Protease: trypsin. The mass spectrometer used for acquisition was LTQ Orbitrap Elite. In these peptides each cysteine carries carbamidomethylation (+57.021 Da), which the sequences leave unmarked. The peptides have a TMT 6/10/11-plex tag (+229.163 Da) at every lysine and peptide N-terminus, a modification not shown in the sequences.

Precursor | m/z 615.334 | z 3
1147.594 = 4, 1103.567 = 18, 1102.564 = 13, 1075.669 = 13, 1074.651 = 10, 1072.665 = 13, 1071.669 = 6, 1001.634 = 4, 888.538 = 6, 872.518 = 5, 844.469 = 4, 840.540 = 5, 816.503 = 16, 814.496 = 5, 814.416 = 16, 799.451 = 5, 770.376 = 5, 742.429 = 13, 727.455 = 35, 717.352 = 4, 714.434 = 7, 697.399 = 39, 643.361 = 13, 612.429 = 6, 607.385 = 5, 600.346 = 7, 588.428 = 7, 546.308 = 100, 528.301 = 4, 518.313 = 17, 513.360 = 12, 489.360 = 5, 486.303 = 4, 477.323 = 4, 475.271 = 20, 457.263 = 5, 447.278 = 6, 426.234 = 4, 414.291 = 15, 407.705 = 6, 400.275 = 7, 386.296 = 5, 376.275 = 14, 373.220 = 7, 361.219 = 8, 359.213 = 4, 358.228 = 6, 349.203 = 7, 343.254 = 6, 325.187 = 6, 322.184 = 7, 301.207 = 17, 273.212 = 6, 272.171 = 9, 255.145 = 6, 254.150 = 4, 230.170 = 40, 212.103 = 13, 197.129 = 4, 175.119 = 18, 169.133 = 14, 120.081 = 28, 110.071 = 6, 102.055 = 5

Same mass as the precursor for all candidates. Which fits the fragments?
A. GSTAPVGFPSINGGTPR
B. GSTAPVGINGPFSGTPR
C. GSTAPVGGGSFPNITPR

C, i.e. GSTAPVGGGSFPNITPR. Matching the b and y ions to the spectrum gives 9 for A, 9 for B and 15 for C.

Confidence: 99%
What each peak is: 120.08 = imm F, 169.13 = int(PV-CO), 175.12 = y1, 197.13 = int(PV), 212.10 = int(PN), 230.17 = intact tag, 254.15 = int(PVG), 255.15 = y2-NH3, 272.17 = y2, 325.19 = int(PNI), 349.20 = y6^2+, 373.22 = y3, 426.23 = int(PNIT), 447.28 = a3, 457.26 = b3-H2O, 475.27 = b3, 486.30 = y4, 518.31 = a4, 528.30 = b4-H2O, 546.31 = b4, 600.35 = y5, 643.36 = b5, 697.40 = y6, 714.43 = a6, 742.43 = b6, 799.45 = b7, 844.47 = y7, 1102.56 = y11, 1103.57 = y11 M+1, 1147.59 = b11